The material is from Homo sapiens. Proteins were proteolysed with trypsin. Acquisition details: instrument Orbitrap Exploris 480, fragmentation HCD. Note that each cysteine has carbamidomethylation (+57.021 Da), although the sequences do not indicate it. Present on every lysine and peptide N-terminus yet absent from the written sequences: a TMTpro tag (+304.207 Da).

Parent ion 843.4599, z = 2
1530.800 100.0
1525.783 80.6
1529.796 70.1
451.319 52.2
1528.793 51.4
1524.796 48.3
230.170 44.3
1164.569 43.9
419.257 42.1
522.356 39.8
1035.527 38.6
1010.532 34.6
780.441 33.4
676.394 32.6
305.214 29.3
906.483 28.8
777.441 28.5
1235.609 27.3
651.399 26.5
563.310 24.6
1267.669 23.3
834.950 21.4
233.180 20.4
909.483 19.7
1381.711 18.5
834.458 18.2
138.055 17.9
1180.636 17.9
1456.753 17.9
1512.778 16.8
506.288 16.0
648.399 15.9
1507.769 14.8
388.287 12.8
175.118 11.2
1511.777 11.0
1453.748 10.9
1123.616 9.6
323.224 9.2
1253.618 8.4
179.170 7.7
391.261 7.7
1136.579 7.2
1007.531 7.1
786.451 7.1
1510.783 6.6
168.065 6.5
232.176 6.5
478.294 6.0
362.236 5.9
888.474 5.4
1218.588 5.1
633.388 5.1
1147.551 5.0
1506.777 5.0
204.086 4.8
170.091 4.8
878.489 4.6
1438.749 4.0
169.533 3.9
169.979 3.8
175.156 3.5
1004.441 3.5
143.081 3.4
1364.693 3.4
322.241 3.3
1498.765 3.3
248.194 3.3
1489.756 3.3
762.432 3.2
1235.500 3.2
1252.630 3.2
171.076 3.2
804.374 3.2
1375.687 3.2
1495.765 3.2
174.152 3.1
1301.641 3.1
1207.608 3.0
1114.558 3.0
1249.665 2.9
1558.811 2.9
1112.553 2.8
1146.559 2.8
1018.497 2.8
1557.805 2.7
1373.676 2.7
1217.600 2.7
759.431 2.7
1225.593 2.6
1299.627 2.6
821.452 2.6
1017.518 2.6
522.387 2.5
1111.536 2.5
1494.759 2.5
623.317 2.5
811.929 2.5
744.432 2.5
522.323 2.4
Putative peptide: NSGLTEEEAK
Confidence: 0.99
Alternative assignments: none
PTMs: only the fixed ones | Formula: C59[13C]14H122N14[15N]4O26 | Calculated mass: 1684.9129 Da | Error: -4.5 ppm | Bonds covered: 9 of 9 | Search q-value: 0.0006 | Source protein: Complement component C6 (C6, P13671) | Residues: 388-397 | Species: Homo sapiens | Neutral mass: 1684.905 Da | Order not fixed by the main ion series: none
Ions assigned: 305.21: cleaved tag, 391.26: a1, 419.26: b1, 451.32: y1, 478.29: a2, 506.29: b2, 522.36: y2, 563.31: b3, 633.39: y3-H2O, 648.40: a4, 651.40: y3, 676.39: b4, 759.43: b5-H2O, 762.43: y4-H2O, 777.44: b5, 780.44: y4, 834.46: precursor-H2O++, 834.95: precursor-NH3++, 878.49: a6, 888.47: b6-H2O, 906.48: b6, 909.48: y5, 1007.53: a7, 1010.53: y6, 1017.52: b7-H2O, 1018.50: b7-NH3, 1035.53: b7, 1123.62: y7, 1136.58: a8, 1146.56: b8-H2O, 1147.55: b8-NH3, 1164.57: b8, 1180.64: y8, 1207.61: a9, 1217.60: b9-H2O, 1218.59: b9-NH3, 1235.61: b9, 1249.67: y9-H2O, 1267.67: y9